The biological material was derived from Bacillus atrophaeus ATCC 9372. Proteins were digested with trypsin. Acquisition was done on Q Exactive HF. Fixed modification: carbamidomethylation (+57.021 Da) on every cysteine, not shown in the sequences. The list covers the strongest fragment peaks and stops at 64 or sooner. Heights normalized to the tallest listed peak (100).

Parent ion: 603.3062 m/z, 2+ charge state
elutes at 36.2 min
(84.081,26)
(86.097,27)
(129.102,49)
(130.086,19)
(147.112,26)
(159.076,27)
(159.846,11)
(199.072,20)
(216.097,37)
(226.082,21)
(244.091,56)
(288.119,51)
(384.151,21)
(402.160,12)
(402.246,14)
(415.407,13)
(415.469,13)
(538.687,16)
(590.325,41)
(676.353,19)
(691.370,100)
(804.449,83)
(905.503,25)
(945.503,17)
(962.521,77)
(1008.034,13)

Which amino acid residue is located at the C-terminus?
Arginine [R].

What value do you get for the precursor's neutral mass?
That works out to 1204.598 Da: (m/z − 1.00728) × 2.

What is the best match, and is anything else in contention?
  NEGTLTSTGAVR | 0.90

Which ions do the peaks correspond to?
402.246 is y4; 590.325 is y6; 691.370 is y7; 804.449 is y8; 905.503 is y9; 962.521 is y10; 244.091 is b2; 402.160 is b4; 945.503 is y10-17; 226.082 is b2-18; 384.151 is b4-18; 216.097 is a2; 159.076 is internal-GT; 288.119 is internal-EGT; 86.097 is immonium L/I

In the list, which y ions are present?
y4, y6, y7, y8, y9 and y10.